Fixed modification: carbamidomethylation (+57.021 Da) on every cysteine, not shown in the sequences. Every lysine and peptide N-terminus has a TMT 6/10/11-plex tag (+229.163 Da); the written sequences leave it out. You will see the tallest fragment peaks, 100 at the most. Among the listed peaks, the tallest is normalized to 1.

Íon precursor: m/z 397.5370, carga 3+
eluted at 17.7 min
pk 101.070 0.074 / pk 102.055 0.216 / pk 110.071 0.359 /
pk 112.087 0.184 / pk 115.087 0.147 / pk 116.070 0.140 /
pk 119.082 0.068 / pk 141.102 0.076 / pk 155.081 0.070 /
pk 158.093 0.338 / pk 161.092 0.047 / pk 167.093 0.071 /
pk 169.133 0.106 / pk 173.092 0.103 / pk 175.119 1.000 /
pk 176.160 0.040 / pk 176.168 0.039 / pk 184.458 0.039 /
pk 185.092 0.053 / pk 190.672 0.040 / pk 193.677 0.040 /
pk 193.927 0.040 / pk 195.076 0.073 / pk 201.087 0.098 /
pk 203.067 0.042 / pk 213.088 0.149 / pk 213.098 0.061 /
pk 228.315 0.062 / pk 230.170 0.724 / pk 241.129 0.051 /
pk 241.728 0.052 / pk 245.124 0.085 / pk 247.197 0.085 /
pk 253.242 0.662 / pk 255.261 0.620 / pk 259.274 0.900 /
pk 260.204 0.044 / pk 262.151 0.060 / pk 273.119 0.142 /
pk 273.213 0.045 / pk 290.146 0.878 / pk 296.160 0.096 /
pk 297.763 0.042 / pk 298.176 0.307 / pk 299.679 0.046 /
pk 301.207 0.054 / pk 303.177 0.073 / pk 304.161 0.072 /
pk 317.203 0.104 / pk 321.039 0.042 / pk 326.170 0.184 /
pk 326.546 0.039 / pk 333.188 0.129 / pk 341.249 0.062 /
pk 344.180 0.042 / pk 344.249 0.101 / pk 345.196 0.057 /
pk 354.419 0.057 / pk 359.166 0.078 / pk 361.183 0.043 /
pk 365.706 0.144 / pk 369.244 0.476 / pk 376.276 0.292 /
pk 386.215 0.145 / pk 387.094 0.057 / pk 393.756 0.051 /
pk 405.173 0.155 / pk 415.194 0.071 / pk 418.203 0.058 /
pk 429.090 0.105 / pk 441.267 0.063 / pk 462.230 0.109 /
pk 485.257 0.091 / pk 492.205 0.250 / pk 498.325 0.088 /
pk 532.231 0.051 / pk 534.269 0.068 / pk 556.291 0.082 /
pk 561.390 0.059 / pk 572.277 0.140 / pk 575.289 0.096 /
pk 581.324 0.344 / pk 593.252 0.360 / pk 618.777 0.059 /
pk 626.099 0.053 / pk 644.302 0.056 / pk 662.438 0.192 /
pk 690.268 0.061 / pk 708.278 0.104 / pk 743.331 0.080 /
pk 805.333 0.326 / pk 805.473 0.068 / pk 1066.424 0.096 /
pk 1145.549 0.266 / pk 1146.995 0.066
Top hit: RPDTSDDR
Confidence in the match: high, 99%
Not ruled out: none found
Formula: C44[13C]4H80N15[15N]O19
Error: +0.1 ppm
Matched intensity: 34%
Backbone bonds with an ion: 7 of 7
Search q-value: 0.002
Taxon: Mytilus galloprovincialis
Neutral mass: 1189.589 Da
Annotated peaks: {"Imm-R-NH3": 112.087, "y1-NH3": 158.093, "y1": 175.119, "intact tag": 230.170, "y2-NH3": 273.119, "y2": 290.146, "b3++": 299.679, "y3": 405.173, "y4": 492.205, "b3-NH3": 581.324, "y5": 593.252, "y6-H2O": 690.268, "y6": 708.278, "y7": 805.333}

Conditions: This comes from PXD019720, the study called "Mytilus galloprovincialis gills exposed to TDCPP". The sample under study is from Mytilus galloprovincialis. Sample conditions: run type: fraction series; material: gills; mixed conditions: control, solvent control (acetone) and TDCPP 10 µg/L at 7 and 28 days; extract: high pH reversed-phase peptide fraction; fraction: fraction 1. Protein cleavage by trypsin. Acquisition was done on LTQ Orbitrap Elite.